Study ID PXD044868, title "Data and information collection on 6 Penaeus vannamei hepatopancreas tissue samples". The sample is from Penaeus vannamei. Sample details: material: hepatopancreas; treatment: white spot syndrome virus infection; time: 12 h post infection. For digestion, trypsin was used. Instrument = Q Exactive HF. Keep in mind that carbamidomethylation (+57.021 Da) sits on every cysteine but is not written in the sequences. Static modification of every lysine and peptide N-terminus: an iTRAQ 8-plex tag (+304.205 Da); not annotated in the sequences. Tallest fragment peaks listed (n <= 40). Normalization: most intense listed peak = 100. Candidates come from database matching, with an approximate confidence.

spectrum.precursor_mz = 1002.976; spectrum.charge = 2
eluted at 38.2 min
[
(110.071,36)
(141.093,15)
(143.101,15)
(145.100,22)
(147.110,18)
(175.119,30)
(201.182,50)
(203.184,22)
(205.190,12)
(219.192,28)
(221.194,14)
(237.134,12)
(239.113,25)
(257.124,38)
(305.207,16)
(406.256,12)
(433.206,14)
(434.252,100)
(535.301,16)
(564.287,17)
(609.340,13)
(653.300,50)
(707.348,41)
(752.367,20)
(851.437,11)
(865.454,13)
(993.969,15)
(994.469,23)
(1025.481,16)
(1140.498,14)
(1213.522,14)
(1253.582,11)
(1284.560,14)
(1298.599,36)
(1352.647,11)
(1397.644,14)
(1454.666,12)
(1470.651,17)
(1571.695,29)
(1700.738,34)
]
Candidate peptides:
#1 ETGDCLCLVGYSGNR, confident
PTMs: only the fixed ones | Calculated mass: 2003.9348 Da | Share of listed intensity explained: 49% | Measured neutral mass: 2003.937 Da
Fragment annotation:
m/z 175.119: y1
m/z 406.256: a1
m/z 434.252: b1
m/z 535.301: b2
m/z 653.300: y6
m/z 707.348: b4
m/z 752.367: y7
m/z 865.454: y8
m/z 993.969: precursor-H2O 2+
m/z 994.469: precursor-NH3 2+
m/z 1025.481: y9
m/z 1140.498: b7
m/z 1253.582: b8
m/z 1298.599: y11
m/z 1352.647: b9
m/z 1470.651: y13
m/z 1571.695: y14